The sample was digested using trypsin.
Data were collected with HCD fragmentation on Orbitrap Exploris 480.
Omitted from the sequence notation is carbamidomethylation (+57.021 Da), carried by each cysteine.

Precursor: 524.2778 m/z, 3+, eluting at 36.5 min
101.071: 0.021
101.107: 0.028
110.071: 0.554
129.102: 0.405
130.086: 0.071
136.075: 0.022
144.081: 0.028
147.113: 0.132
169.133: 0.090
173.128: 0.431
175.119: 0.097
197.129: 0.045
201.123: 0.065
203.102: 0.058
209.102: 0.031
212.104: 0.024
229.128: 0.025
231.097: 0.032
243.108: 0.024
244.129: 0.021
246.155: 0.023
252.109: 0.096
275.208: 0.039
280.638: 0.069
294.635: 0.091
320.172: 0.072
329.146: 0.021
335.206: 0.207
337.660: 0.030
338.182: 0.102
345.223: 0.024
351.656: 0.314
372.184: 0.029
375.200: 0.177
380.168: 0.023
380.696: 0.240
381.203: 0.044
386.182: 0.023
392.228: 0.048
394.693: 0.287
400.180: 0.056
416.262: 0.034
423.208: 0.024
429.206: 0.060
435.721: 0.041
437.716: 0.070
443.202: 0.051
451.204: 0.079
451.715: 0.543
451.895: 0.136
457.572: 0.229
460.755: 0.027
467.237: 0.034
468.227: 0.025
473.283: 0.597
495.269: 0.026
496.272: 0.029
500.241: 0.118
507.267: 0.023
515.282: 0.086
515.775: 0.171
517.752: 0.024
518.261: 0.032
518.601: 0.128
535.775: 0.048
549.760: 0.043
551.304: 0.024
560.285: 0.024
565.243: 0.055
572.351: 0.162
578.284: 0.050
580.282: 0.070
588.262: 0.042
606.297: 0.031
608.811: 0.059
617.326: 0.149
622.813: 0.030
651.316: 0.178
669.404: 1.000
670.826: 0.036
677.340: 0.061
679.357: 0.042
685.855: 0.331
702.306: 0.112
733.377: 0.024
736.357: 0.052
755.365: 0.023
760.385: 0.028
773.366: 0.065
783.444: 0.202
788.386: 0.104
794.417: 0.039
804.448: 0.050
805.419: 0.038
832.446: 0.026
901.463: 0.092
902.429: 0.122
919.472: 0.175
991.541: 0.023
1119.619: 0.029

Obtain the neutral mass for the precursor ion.
That works out to 1569.812 Da: (m/z − 1.00728) × 3.

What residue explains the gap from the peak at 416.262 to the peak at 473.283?
Difference 57.021, in line with glycine (G) (residue mass 57.021).

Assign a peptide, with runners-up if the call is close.
SIHNQAHNPVGAVAR
Conf.: very strong, 99%

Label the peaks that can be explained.
669.404 → y7
473.283 → y5
110.071 → imm H
451.715 → b8++
173.128 → a2
685.855 → y13++
394.693 → b7++
457.572 → y13+++
335.206 → y7++
783.444 → y8
651.316 → b6
572.351 → y6
617.326 → y12++
518.601 → prec-NH3+++
902.429 → b8
500.241 → b9++
788.386 → b7
338.182 → b3
175.119 → y1
252.109 → HN internal
169.133 → PV-CO internal
451.204 → HNQA internal
320.172 → b3-H2O
580.282 → b5
201.123 → b2
677.340 → y13-NH3++
608.811 → y12-NH3++
443.202 → b8-NH3++
578.284 → b11++
392.228 → y8++
197.129 → PV internal
416.262 → y4
209.102 → AH internal
496.272 → y10++
760.385 → a7
460.755 → y9++
495.269 → y14+++
229.128 → y2-NH3
243.108 → NQ internal
212.104 → NP internal
345.223 → y3
991.541 → y10
380.168 → HNQ internal
246.155 → y2
386.182 → b7-NH3++
101.071 → imm Q